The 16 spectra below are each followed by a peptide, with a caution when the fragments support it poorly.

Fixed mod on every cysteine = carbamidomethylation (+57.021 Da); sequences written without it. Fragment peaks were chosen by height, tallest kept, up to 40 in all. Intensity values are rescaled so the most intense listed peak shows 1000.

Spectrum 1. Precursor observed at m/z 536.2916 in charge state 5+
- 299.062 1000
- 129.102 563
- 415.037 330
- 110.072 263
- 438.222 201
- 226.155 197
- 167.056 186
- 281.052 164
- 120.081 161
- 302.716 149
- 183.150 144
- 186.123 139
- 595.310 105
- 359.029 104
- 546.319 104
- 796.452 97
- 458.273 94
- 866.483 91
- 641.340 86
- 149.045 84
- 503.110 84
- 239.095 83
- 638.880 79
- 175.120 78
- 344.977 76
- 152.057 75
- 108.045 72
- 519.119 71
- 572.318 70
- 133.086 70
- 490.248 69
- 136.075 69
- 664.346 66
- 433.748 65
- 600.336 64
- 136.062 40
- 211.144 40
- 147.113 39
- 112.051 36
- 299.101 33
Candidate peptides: no reliable match

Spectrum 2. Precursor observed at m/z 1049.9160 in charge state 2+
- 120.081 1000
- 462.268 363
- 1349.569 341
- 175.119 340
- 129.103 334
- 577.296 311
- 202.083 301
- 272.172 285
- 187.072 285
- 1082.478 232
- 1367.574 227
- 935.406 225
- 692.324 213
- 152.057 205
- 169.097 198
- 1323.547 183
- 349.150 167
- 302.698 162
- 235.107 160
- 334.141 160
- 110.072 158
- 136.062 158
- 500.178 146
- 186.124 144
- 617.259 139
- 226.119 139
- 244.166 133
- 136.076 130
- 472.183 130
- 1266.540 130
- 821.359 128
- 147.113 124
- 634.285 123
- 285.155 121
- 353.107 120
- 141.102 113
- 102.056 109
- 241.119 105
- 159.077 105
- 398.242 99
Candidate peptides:
1) GEFSNVTS(ph)DFNEDDSTRV (confidence 90%)
2) GEFSNVT(ph)SDFNEDDSTRV (confidence 5%)
The site of the modification is ambiguous.
PTMs: phosphorylation on S8
Elemental formula: C83H124N23O39P
Precursor mass error: +0.5 ppm
Intensity explained: 52%
Cleavages seen: 9 of 17
Explained peaks, taking the likeliest candidate: 102.056 -> imm(E) | 120.081 -> imm(F) | 159.077 -> a2 | 187.072 -> b2 | 202.083 -> int. SN | 235.107 -> int. FS | 334.141 -> b3 | 349.150 -> int. FSN | 462.268 -> y4 | 577.296 -> y5 | 617.259 -> b6-17 | 634.285 -> b6 | 692.324 -> y6 | 821.359 -> y7 | 935.406 -> y8 | 1082.478 -> y9 | 1367.574 -> y12-98

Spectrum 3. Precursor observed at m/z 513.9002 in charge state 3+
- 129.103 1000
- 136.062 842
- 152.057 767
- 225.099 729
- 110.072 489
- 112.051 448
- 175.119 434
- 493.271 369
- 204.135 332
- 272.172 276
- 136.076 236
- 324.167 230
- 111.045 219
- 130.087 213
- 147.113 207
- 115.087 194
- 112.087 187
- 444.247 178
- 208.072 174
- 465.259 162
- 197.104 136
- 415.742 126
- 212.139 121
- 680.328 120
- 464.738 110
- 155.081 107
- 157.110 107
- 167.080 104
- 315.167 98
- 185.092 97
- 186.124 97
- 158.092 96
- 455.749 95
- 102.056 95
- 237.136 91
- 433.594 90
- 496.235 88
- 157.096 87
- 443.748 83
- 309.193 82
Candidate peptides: not identified

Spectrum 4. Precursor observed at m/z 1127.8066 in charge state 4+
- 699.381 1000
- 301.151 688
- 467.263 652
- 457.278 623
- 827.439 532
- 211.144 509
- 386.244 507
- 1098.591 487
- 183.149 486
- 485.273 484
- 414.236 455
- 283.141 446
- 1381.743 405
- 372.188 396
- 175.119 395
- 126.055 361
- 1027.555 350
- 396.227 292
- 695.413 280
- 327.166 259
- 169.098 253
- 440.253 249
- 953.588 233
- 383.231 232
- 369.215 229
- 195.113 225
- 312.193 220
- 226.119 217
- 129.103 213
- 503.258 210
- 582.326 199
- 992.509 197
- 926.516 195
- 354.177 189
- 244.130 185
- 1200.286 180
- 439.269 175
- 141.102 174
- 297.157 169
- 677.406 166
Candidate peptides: no peptide assigned

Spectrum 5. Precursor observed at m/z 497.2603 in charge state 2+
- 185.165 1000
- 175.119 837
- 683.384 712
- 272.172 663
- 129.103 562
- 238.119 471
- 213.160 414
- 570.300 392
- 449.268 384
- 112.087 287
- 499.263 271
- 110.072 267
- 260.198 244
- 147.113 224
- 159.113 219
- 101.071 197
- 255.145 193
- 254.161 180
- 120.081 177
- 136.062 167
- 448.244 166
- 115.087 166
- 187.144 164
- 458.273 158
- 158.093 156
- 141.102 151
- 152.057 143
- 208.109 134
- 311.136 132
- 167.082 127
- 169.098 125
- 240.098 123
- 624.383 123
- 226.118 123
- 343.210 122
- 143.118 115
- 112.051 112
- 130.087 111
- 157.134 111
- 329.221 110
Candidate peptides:
1) VILAS(ph)ASPR (confidence 60%)
2) VILASAS(ph)PR (confidence 40%)
The site of the modification is ambiguous.
Explained peaks, taking the likeliest candidate: 112.087 -> imm(R-17) | 158.093 -> y1-17 | 175.119 -> y1 | 185.165 -> a2 | 213.160 -> b2 | 254.161 -> y2-18 | 255.145 -> y2-17 | 272.172 -> y2 | 499.263 -> y5-98 | 570.300 -> y6-98 | 624.383 -> b7-98 | 683.384 -> y7-98

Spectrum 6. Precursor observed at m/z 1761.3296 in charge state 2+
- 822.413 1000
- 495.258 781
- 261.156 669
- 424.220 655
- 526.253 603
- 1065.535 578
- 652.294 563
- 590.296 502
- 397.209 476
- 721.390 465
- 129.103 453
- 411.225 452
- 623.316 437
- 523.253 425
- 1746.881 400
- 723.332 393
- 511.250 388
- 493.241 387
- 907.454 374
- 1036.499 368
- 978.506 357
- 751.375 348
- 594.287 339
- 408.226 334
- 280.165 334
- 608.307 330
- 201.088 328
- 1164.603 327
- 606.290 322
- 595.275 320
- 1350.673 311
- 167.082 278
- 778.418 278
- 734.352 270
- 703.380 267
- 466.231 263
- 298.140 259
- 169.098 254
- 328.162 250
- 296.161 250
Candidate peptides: no peptide assigned

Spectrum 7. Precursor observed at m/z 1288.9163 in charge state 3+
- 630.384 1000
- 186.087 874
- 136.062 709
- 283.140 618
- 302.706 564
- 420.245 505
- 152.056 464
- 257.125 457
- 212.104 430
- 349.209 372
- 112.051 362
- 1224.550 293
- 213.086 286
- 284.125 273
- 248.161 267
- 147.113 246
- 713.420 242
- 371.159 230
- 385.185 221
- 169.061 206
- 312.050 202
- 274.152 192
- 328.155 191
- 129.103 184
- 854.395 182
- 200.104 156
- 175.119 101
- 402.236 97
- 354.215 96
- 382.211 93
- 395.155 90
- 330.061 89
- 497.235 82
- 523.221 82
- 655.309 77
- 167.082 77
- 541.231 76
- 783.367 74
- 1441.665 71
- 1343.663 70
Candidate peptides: unknown

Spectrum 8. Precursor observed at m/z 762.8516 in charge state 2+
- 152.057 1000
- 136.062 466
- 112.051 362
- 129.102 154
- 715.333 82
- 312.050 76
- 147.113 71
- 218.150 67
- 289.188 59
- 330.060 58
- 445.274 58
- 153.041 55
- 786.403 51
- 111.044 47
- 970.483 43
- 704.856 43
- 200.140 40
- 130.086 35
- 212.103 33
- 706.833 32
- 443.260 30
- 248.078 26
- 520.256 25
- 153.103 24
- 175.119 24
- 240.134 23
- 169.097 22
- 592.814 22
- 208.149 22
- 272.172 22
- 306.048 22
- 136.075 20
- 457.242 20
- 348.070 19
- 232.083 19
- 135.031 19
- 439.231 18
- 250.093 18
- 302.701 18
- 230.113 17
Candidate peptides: not identified

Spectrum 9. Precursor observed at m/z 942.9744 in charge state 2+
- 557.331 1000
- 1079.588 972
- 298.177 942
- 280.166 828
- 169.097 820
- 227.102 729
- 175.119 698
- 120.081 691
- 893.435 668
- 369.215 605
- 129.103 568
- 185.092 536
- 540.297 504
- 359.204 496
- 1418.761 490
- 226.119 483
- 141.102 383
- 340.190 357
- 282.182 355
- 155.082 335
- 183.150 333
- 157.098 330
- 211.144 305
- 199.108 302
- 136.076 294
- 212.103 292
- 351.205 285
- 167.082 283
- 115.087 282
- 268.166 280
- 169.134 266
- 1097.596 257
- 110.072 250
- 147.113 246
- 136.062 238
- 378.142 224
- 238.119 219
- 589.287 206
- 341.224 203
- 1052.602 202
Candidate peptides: not identified

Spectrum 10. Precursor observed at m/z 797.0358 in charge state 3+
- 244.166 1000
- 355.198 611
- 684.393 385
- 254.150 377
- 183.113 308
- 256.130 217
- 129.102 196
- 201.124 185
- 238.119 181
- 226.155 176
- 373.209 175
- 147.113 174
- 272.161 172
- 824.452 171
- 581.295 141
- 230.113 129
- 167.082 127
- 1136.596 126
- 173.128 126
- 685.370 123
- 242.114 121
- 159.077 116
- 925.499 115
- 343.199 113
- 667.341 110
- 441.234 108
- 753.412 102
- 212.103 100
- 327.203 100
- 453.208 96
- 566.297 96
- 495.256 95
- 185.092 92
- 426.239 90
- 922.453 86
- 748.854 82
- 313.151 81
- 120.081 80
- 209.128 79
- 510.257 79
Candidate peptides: unidentified

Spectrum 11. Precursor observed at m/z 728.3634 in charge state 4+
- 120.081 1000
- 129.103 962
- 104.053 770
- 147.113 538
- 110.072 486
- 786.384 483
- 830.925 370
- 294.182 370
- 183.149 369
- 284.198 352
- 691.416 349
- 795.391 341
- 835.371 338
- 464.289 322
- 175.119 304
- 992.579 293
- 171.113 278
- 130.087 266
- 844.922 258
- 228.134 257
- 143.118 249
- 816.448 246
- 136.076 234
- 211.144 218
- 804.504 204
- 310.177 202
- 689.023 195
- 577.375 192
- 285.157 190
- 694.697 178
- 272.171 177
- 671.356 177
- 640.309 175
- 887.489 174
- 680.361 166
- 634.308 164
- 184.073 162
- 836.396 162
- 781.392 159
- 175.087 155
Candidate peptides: not identified

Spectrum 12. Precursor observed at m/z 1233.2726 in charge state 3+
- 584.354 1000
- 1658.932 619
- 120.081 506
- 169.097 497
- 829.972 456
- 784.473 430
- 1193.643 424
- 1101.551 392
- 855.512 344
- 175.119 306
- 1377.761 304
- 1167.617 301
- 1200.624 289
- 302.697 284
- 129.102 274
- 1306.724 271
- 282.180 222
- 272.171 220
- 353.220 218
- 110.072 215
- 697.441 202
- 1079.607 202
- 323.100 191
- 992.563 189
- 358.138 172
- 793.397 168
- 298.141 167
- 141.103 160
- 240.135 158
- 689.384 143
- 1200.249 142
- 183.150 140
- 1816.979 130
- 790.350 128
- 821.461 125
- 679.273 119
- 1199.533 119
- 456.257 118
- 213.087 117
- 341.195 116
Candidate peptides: unassigned

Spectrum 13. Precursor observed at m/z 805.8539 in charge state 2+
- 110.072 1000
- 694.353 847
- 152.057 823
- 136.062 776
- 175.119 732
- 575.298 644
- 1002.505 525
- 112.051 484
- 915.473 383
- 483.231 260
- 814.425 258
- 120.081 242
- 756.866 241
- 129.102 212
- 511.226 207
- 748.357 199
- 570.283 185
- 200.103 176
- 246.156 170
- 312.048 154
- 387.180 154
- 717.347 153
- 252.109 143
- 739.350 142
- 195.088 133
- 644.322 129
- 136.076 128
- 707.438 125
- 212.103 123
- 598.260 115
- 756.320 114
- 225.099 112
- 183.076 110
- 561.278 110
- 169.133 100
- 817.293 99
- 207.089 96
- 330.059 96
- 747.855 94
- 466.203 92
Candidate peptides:
1) ASTNHSTGLS(ph)PTMAR (confidence 99%)
PTMs: phosphorylation on S10
Elemental formula: C61H104N21O26PS
Precursor mass error: +0.8 ppm
Intensity explained: 48%
Cleavages seen: 5 of 14
Explained peaks: 110.072 -> imm(H) | 175.119 -> y1 | 207.089 -> int. HS-18 | 225.099 -> int. HS | 246.156 -> y2 | 252.109 -> int. NH | 483.231 -> a5 | 511.226 -> b5 | 570.283 -> y11-98(2+) | 575.298 -> y5 | 598.260 -> b6 | 644.322 -> y6-98 | 756.866 -> precursor-98(2+) | 814.425 -> y8-98 | 915.473 -> y9-98 | 1002.505 -> y10-98

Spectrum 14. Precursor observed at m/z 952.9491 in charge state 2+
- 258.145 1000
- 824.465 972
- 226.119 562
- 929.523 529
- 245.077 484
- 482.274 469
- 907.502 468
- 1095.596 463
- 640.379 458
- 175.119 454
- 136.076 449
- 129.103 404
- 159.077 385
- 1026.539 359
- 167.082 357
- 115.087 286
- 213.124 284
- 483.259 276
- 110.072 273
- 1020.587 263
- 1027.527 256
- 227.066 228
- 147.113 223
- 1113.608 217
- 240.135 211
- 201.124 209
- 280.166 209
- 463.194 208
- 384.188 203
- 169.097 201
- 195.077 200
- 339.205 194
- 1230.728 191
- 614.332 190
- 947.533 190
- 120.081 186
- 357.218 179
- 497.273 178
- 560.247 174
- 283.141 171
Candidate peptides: unassigned

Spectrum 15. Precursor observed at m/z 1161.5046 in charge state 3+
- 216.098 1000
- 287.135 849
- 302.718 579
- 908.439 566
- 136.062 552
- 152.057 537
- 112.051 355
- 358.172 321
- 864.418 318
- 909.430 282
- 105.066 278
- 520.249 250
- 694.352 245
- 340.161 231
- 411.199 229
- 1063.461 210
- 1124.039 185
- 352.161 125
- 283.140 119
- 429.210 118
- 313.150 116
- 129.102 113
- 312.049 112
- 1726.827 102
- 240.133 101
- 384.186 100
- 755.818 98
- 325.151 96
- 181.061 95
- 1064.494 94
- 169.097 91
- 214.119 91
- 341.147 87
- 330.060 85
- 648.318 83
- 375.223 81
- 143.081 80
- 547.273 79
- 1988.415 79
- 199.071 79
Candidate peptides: unassigned

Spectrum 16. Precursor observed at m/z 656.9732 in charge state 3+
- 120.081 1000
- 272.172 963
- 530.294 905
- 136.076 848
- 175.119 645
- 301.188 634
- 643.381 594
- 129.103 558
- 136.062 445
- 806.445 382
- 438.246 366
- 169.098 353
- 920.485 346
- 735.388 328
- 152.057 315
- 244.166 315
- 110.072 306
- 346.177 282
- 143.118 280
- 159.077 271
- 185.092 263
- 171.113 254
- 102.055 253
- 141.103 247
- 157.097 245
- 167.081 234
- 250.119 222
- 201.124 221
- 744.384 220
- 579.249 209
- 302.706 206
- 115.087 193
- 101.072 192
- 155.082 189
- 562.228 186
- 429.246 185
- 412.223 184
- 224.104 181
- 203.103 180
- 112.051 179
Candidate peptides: unidentified

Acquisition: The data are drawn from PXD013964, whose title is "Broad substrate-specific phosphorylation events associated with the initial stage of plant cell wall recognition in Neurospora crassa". Sample organism: Neurospora crassa. Data were collected on Q Exactive.